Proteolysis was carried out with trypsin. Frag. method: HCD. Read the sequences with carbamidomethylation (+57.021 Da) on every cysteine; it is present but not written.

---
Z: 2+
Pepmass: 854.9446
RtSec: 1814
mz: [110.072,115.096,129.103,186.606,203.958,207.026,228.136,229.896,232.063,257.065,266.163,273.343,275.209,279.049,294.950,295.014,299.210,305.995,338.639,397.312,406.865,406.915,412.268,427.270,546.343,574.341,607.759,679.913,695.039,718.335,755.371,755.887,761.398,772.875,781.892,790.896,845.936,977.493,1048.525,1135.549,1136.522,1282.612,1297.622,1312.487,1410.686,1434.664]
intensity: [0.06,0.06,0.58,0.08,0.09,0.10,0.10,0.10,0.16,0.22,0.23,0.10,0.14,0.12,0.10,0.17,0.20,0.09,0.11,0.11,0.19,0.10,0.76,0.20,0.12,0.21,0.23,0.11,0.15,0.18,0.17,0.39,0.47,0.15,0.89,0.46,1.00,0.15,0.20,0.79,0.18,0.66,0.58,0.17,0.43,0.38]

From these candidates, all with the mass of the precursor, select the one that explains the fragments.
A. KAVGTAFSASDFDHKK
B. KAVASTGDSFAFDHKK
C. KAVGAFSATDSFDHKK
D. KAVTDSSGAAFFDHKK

C, KAVGAFSATDSFDHKK. How many b and y ions does each candidate match? 9 for A, 9 for B, 15 for C and 9 for D.

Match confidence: 99%
What each peak is:
- y2, 275.21
- y3, 412.27
- y6, 761.40
- y8, 977.49
- y9, 1048.53
- y10, 1135.55
- y11, 1282.61
- y13, 1410.69
- y14++, 755.37
- y15++, 790.90
- b3, 299.21
- b5, 427.27
- b6, 574.34
- b13, 1297.62
- b14, 1434.66
- b15++, 781.89
- y1-H2O, 129.10
- b15-H2O++, 772.88
- a6, 546.34
- precursor-H2O++, 845.94
- internal AVG, 228.14
- internal HK, 266.16
- imm(H), 110.07